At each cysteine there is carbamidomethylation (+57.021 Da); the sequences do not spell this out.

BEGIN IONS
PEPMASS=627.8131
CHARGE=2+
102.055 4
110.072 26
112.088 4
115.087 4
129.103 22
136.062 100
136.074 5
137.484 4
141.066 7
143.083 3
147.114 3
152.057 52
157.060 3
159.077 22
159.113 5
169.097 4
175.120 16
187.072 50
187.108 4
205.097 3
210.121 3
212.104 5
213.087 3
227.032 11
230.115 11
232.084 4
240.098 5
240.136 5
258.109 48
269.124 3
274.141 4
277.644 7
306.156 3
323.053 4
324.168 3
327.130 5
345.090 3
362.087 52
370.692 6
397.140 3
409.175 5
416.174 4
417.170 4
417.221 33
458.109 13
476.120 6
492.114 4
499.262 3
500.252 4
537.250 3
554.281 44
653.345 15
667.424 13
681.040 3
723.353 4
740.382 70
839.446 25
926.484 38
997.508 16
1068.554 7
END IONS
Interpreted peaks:
y1 +R 175.120
y4 +GAN 417.221
y5 +H 554.281
y6 +V 653.345
y7 +S 740.382
y7 2+ 370.692
y8 +V 839.446
y9 +S 926.484
y10 +A 997.508
y10 2+ 499.262
y11 +A 1068.554
b2 +GE 187.072
b3 +A 258.109
b5 +AS 416.174
y5-NH3 537.250
y7-NH3 723.353
b3-H2O 240.098
a2 159.077
a3 230.115
int. AA-CO 115.087
int. AA 143.083
int. SV-CO 159.113
int. SV-H2O 169.097
int. SV 187.108
int. SVS 274.141
int. SVH-H2O 306.156
int. SVH 324.168
E immonium 102.055
H immonium 110.072
R-NH3 immonium 112.088
Sequence: GEAASVSVHGANR - 99%
Elemental formula: C50H83N19O19
Precursor error: +0.3 ppm
Share of listed intensity explained: 57%
Bonds covered: 9 of 12
Protein match: Succinate dehydrogenase [ubiquinone] flavoprotein subunit, mitochondrial (tca-12, A7UWT5)
Organism: Neurospora crassa
Measured neutral mass: 1253.612 Da
Termini: one end was not made by the enzyme
Order not fixed by the main ion series: G1-E2, G10-N12

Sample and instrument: Sample origin: Neurospora crassa. Sample details: strain: FGSC 2489; genotype: wild type; medium: Vogel's salts, pre-grown on 2% sucrose; treatment: D-xylose; dose: 2 mM; time: 2 minute. Digest: trypsin. Instrument used: Q Exactive.